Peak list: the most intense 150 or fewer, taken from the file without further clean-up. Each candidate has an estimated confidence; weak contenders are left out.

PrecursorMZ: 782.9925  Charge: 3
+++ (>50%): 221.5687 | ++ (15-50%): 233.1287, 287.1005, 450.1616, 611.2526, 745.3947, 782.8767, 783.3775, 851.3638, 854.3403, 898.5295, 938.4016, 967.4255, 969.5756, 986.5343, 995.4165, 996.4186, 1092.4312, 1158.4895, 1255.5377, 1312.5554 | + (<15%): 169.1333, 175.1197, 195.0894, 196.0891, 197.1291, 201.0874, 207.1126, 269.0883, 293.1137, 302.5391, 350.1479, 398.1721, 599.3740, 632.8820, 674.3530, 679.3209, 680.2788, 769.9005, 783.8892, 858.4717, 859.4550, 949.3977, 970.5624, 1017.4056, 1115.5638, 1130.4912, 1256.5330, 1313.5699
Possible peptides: {"HGSGSGQSSSYGPYGSGS(+27.99)GWSSSR": "very weak, 35%", "none of these": "moderate, 65%"}
Observed mass: 2345.956 Da
Assigned peaks:
175.12  y1+
195.09  b2+
611.25  b7+
679.32  y6+
680.28  b8-H2O+
851.36  y8+
854.34  b10-H2O+
938.40  y9+
995.42  y10+
996.42  y10+ isotope
1017.41  b11-H2O+
1092.43  b12+
1158.49  y11+
1255.54  y12+
1256.53  y12+ isotope
1312.56  y13+
1313.57  y13+ isotope

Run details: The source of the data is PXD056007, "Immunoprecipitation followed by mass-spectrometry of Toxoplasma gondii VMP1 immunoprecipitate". Organism(s): Toxoplasma gondii RH. Conditions of this sample: strain: RH TIR1; material: tachyzoites grown in human foreskin fibroblasts; genotype: VMP1 auxin-inducible degron, HA-tagged; treatment: no auxin (IAA); time: 48 h post-infection; extract: anti-HA immunoprecipitate. The sample was digested using trypsin. The peptide ions were fragmented by HCD; the mass spectrometer was Q Exactive HF.